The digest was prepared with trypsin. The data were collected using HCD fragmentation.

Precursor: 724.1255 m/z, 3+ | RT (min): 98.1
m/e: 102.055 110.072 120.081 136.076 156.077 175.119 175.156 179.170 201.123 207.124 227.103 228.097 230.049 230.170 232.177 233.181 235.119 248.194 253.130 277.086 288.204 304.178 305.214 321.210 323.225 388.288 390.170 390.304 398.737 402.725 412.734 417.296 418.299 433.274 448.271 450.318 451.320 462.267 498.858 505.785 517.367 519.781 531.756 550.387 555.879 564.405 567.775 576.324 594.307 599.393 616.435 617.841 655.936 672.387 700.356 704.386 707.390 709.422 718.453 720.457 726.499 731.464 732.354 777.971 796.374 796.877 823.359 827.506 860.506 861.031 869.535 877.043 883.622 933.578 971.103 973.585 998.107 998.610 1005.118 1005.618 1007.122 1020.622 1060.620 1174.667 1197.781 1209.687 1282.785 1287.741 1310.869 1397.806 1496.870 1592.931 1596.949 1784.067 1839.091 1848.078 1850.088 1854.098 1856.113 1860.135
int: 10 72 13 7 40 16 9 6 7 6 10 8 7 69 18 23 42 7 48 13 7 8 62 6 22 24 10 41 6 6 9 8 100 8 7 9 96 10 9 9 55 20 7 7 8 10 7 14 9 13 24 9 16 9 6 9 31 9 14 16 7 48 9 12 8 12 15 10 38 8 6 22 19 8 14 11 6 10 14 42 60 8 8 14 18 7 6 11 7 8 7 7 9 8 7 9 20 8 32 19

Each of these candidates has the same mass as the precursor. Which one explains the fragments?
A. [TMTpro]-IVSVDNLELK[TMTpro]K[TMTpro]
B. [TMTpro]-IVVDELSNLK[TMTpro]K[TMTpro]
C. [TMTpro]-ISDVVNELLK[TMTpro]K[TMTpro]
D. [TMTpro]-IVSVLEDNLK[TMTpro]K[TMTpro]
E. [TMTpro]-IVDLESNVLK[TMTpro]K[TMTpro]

B, that is, [TMTpro]-IVVDELSNLK[TMTpro]K[TMTpro]. Ion types: b and y; matched: 9 for A, 21 for B, 7 for C, 11 for D and 9 for E.

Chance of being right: 0.99
Matched peaks:
m/z 102.055: imm. E
m/z 305.214: intact tag
m/z 390.304: a1
m/z 418.299: b1
m/z 451.320: y1
m/z 498.858: y3²⁺
m/z 517.367: b2
m/z 555.879: y4²⁺
m/z 599.393: y5²⁺
m/z 616.435: b3
m/z 655.936: y6²⁺
m/z 718.453: p-NH3³⁺
m/z 720.457: y7²⁺
m/z 731.464: b4
m/z 777.971: y8²⁺
m/z 827.506: y9²⁺
m/z 860.506: b5
m/z 877.043: y10²⁺
m/z 883.622: y2
m/z 973.585: b6
m/z 1060.620: b7
m/z 1174.667: b8
m/z 1197.781: y5
m/z 1287.741: b9
m/z 1310.869: y6